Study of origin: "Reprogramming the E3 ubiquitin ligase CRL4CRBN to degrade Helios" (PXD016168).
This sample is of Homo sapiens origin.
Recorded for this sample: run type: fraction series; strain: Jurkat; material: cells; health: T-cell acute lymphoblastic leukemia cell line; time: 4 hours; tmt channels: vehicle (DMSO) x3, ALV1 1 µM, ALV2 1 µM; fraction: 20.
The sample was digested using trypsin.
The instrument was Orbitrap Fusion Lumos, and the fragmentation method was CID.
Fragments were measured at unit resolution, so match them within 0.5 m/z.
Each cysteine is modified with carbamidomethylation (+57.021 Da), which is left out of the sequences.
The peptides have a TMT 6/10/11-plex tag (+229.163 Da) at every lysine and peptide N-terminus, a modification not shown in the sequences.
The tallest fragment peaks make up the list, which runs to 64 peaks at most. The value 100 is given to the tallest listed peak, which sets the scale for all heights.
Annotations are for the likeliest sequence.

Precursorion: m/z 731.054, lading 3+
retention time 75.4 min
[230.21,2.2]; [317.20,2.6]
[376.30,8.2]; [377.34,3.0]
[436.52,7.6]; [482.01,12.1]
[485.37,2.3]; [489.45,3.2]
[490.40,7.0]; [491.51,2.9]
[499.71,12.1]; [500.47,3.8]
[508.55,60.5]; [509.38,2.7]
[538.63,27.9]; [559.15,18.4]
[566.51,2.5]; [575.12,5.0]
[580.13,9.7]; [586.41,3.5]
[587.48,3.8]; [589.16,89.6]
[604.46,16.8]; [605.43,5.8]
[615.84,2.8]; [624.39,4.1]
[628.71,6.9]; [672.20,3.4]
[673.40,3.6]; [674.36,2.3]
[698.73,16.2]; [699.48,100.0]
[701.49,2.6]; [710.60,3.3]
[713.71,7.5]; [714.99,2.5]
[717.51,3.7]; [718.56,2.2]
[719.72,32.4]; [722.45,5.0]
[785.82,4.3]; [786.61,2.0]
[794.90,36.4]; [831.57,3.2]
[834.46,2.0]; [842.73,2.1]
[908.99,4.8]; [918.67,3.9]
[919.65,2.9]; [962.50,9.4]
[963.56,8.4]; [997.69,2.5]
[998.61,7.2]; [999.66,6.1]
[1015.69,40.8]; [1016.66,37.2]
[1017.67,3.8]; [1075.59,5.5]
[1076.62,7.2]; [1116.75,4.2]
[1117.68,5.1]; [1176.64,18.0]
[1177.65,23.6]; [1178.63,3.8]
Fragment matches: [(317.20, "b1"), (376.30, "y1"), (377.34, "y1 M+1"), (482.01, "b7(2+)"), (485.37, "b3"), (490.40, "y2"), (491.51, "y2 M+1"), (508.55, "y7(2+)"), (538.63, "b8(2+)"), (559.15, "y8(2+)"), (580.13, "b9-H2O(2+)"), (589.16, "b9(2+)"), (604.46, "y3"), (605.43, "y3 M+1"), (673.40, "b5"), (699.48, "y4-H2O"), (717.51, "y4"), (718.56, "y4 M+1"), (831.57, "y5"), (918.67, "y6"), (919.65, "y6 M+1"), (962.50, "b7"), (997.69, "y7-H2O"), (998.61, "y7-NH3"), (1015.69, "y7"), (1075.59, "b8"), (1116.75, "y8"), (1176.64, "b9")]
Candidate peptides: {"SPATSCELTPSNLNNK": "99%"}
Mods: only the fixed ones
Source protein: Rho GTPase-activating protein 11A (ARHGAP11A, Q6P4F7)
Protein positions: 559-574
Protein's organism: Homo sapiens
Measured neutral mass: 2190.140 Da
Residues whose order the peaks leave open: P2-A3, T4-S5, C6-E7